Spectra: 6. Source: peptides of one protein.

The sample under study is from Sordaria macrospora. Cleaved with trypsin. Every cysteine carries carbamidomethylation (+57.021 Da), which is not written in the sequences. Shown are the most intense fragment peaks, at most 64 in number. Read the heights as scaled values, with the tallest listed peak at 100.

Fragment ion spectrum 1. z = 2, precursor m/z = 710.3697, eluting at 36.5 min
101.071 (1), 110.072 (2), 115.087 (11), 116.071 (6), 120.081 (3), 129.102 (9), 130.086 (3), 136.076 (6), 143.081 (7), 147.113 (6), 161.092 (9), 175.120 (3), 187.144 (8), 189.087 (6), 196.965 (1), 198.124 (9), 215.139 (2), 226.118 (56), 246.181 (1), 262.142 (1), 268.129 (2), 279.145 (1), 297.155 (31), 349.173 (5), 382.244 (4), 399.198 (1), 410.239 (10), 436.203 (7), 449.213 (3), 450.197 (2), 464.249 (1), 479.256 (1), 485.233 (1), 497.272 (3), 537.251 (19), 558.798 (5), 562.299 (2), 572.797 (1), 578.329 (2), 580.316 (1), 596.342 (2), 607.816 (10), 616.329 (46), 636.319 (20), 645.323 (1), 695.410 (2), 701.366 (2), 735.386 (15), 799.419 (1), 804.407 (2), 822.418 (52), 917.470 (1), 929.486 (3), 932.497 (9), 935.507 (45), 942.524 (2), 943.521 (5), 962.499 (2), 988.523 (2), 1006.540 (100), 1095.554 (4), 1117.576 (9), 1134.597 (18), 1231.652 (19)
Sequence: STPQALSVVTSSDK, 99%
Annotation: immonium Q at 101.071; y1-H2O+ at 129.102; y1-NH3+ at 130.086; y1+ at 147.113; a2+ at 161.092; b2+ at 189.087; internal PQ-CO at 198.124; internal PQ at 226.118; y2+ at 262.142; b3-H2O+ at 268.129; internal PQA at 297.155; y3+ at 349.173; internal PQAL at 410.239; y4+ at 436.203; b5+ at 485.233; internal PQALS at 497.272; y5+ at 537.251; y11-H2O++ at 558.798; internal PQALSV at 596.342; y12-NH3++ at 607.816; y12++ at 616.329; y6+ at 636.319; precursor-H2O++ at 701.366; y7+ at 735.386; y8-H2O+ at 804.407; y8+ at 822.418; y9+ at 935.507; y10-H2O+ at 988.523; y10+ at 1006.540; y11-NH3+ at 1117.576; y11+ at 1134.597; y12+ at 1231.652

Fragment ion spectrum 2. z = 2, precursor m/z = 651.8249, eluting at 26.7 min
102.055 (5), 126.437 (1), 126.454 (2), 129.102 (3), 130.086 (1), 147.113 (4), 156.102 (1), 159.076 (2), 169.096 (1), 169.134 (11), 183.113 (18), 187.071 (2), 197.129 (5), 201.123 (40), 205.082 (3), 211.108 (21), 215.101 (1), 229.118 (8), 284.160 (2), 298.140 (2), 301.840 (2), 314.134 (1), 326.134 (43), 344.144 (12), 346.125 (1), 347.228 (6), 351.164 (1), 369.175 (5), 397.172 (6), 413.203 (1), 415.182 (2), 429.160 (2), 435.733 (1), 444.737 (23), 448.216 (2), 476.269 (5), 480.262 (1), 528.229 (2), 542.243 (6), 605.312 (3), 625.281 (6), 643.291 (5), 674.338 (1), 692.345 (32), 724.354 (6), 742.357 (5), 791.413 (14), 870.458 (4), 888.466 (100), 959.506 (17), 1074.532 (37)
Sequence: EVDAPVSEETVK, 99%
Annotation: a1+ at 102.055; y1-H2O+ at 129.102; y1-NH3+ at 130.086; y1+ at 147.113; internal DA-CO at 159.076; internal AP at 169.096; internal PV-CO at 169.134; internal DA at 187.071; internal PV at 197.129; a2+ at 201.123; b2-H2O+ at 211.108; internal VD at 215.101; b2+ at 229.118; internal PVS at 284.160; b3-H2O+ at 326.134; b3+ at 344.144; internal SEE at 346.125; y3+ at 347.228; b4-H2O+ at 397.172; internal PVSE at 413.203; b4+ at 415.182; y8-H2O++ at 435.733; y8++ at 444.737; y4+ at 476.269; internal PVSEE at 542.243; y5+ at 605.312; internal PVSEET at 643.291; y6-H2O+ at 674.338; y6+ at 692.345; y7+ at 791.413; y8-H2O+ at 870.458; y8+ at 888.466; y9+ at 959.506; y10+ at 1074.532

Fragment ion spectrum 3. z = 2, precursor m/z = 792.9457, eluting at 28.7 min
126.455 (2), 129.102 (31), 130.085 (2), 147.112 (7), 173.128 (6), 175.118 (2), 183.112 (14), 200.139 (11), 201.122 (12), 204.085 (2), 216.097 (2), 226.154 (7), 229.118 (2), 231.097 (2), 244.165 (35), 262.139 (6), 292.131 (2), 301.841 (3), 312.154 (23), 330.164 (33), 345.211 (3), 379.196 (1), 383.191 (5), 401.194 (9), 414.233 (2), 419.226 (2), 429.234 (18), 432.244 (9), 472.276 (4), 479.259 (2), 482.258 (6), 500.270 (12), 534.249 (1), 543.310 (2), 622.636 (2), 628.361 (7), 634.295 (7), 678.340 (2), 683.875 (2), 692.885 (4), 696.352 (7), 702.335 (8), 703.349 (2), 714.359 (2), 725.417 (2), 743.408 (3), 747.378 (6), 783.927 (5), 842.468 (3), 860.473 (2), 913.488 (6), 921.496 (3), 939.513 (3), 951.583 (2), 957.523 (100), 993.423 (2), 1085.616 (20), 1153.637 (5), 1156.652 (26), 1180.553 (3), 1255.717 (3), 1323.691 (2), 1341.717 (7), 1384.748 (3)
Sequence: VTEVAKPIISDSTPK, 99%
Annotation: y1-H2O+ at 129.102; y1-NH3+ at 130.085; y1+ at 147.112; a2+ at 173.128; b2-H2O+ at 183.112; internal AK at 200.139; b2+ at 201.122; y2-H2O+ at 226.154; internal EV at 229.118; internal TE at 231.097; y2+ at 244.165; b3-H2O+ at 312.154; b3+ at 330.164; y3+ at 345.211; y4-H2O+ at 414.233; b4+ at 429.234; y4+ at 432.244; a5+ at 472.276; y9++ at 479.259; b5-H2O+ at 482.258; b5+ at 500.270; y10++ at 543.310; b6+ at 628.361; y6+ at 634.295; y13-H2O++ at 683.875; y13++ at 692.885; b7+ at 725.417; y14++ at 743.408; y7+ at 747.378; precursor-H2O++ at 783.927; y8-H2O+ at 842.468; y8+ at 860.473; y9-H2O+ at 939.513; b9+ at 951.583; y9+ at 957.523; y10+ at 1085.616; b11+ at 1153.637; y11+ at 1156.652; y12+ at 1255.717; b13+ at 1341.717; y13+ at 1384.748

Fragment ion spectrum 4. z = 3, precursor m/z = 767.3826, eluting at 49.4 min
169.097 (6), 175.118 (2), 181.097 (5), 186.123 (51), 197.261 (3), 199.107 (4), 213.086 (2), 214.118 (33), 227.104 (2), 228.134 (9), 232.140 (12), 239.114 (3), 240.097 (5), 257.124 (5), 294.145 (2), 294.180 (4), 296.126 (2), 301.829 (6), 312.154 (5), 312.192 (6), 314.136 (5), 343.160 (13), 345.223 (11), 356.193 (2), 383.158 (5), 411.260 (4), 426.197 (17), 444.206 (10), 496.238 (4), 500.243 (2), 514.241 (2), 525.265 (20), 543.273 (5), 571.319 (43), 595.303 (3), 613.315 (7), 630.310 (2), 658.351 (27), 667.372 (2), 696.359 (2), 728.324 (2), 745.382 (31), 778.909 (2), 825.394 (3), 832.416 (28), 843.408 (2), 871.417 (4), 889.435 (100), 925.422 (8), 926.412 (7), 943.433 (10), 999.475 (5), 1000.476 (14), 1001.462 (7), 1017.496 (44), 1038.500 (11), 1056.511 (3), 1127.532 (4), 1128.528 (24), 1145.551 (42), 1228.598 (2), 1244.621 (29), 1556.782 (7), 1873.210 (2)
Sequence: NVETVSDPTIVQQGSSSPELGR, 99%
Annotation: y1+ at 175.118; internal PT-H2O at 181.097; a2+ at 186.123; internal PT at 199.107; internal DP at 213.086; b2+ at 214.118; internal PE at 227.104; internal VQ at 228.134; y2+ at 232.140; internal QQ at 257.124; internal PTI-H2O at 294.180; internal DPT-H2O at 296.126; internal PTI at 312.192; internal DPT at 314.136; b3+ at 343.160; y3+ at 345.223; internal VQQ at 356.193; internal PTIV at 411.260; b4-H2O+ at 426.197; b4+ at 444.206; y10-H2O++ at 500.243; b5-H2O+ at 525.265; b5+ at 543.273; y5+ at 571.319; b6+ at 630.310; y6+ at 658.351; internal PTIVQQ at 667.372; y7+ at 745.382; y8+ at 832.416; y9-H2O+ at 871.417; y9+ at 889.435; b9-H2O+ at 925.422; b9-NH3+ at 926.412; b9+ at 943.433; y10-H2O+ at 999.475; y10-NH3+ at 1000.476; y10+ at 1017.496; b10-H2O+ at 1038.500; b10+ at 1056.511; y11-H2O+ at 1127.532; y11-NH3+ at 1128.528; y11+ at 1145.551; y12+ at 1244.621

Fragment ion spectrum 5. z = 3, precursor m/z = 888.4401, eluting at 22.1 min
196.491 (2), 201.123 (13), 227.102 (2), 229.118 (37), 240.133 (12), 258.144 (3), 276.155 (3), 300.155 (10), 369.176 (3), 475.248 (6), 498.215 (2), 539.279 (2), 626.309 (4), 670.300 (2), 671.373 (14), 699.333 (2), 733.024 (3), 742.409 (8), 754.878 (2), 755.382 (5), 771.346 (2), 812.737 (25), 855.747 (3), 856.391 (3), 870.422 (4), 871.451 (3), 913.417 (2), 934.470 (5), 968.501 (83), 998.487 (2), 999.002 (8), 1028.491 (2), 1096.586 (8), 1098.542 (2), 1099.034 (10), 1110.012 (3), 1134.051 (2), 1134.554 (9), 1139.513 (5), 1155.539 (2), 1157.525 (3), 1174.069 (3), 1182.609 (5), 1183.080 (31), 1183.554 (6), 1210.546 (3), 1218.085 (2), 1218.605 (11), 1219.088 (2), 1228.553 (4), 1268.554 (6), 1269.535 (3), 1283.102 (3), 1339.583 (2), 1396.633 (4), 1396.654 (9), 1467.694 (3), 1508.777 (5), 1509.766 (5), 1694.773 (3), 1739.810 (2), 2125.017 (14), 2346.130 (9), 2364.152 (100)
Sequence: VEAPAAEEKTEGPEEKPEAPVAQEK, 99%
Annotation: a2+ at 201.123; internal PE at 227.102; b2+ at 229.118; internal APA at 240.133; y2-H2O+ at 258.144; y2+ at 276.155; b3+ at 300.155; internal EAPA at 369.176; y4+ at 475.248; internal PAAEE at 498.215; b6+ at 539.279; internal PAAEEK at 626.309; y6+ at 671.373; y7+ at 742.409; y14++ at 754.878; y8+ at 871.451; y9+ at 968.501; y18++ at 998.487; y10+ at 1096.586; y20++ at 1098.542; y21++ at 1134.051; b11+ at 1155.539; y22-NH3++ at 1174.069; y23++ at 1218.085; y19+ at 2125.017; y22-H2O+ at 2346.130; y22+ at 2364.152

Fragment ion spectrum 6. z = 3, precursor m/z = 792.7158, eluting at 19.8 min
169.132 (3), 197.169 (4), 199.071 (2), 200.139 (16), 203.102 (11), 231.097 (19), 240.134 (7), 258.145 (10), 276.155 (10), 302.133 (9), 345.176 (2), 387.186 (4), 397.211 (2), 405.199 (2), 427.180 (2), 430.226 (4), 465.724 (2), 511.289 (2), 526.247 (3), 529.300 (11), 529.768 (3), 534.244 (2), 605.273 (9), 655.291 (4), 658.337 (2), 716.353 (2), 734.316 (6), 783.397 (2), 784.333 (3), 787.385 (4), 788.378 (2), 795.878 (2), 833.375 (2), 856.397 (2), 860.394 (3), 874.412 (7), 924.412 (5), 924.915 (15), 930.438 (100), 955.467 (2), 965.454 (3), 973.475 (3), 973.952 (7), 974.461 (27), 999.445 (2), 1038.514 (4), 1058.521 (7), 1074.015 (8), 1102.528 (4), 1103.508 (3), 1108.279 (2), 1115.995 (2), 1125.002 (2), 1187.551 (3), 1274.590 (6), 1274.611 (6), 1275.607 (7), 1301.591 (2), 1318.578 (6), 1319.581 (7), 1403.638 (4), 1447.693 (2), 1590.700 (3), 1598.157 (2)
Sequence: TEAKVEESVESEKPVEAEEEK, 99%
Annotation: internal AK at 200.139; y3++ at 203.102; b2+ at 231.097; y2-H2O+ at 258.145; y2+ at 276.155; b3+ at 302.133; internal SEK at 345.176; y3-H2O+ at 387.186; y3+ at 405.199; b4+ at 430.226; y8++ at 465.724; b5-H2O+ at 511.289; internal PVEAE at 526.247; b5+ at 529.300; y9++ at 529.768; y4+ at 534.244; y5+ at 605.273; internal PVEAEE at 655.291; b6+ at 658.337; y6+ at 734.316; b7+ at 787.385; y7+ at 833.375; b8-H2O+ at 856.397; b8+ at 874.412; y16++ at 924.412; y8+ at 930.438; b9-H2O+ at 955.467; y17-NH3++ at 965.454; b9+ at 973.475; y17++ at 973.952; y9+ at 1058.521; b10+ at 1102.528; y10+ at 1187.551; y11+ at 1274.611; y11+ isotope at 1275.607; b12-NH3+ at 1301.591; b12+ at 1318.578; b12+ isotope at 1319.581; y12+ at 1403.638

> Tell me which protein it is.
Uncharacterized protein (SMACR_03978, A0A8S9A0S3).

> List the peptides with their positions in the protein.
STPQALSVVTSSDK (6-19), EVDAPVSEETVK (435-446), VEAPAAEEKTEGPEEKPEAPVAQEK (489-513), TEAKVEESVESEKPVEAEEEK (514-534), VTEVAKPIISDSTPK (1043-1057), NVETVSDPTIVQQGSSSPELGR (1287-1308).

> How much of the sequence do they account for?
The peptides cover 109 of the 1415 residues, i.e. 8%.